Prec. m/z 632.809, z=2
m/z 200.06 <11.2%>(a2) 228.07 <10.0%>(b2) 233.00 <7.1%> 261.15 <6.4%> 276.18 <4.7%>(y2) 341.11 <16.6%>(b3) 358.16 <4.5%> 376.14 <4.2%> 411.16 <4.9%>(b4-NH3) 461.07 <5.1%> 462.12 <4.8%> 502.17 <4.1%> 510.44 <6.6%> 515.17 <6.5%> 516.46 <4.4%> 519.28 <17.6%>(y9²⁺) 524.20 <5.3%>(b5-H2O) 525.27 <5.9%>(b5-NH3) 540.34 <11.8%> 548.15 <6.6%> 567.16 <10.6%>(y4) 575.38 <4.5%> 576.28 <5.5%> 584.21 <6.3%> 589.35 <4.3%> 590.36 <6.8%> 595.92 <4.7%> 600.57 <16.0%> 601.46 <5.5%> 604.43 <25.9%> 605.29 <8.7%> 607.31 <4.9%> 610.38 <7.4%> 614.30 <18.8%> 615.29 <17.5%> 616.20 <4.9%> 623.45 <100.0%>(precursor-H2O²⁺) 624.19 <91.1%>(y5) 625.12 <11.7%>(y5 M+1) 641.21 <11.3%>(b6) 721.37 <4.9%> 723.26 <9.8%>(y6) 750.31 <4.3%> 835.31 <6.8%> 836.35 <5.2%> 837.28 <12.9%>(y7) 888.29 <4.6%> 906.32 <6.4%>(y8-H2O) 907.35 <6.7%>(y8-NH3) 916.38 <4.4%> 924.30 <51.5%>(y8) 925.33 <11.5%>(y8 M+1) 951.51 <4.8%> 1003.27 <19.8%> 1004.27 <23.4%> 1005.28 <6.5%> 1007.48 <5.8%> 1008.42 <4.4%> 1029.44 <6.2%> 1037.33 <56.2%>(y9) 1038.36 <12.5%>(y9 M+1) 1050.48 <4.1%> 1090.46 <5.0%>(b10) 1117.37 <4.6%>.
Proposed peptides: {"NIISNVGC[+57.0215]MTR": "firm, 99%"}
Modified residues: carbamidomethylation on C8
Chemical formula: C50H89N17O17S2
Intensity explained: 59%
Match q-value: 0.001
Residues the ladder does not order: N1-I2, C8-M9

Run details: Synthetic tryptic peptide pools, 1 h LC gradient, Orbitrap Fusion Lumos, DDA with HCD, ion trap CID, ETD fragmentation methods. Recorded for this sample: run type: standard; material: synthetic tryptic peptide pool. The peptide ions were fragmented by CID. The fragment scans are low resolution (about ±0.5 m/z). These are synthetic peptides, not a digest.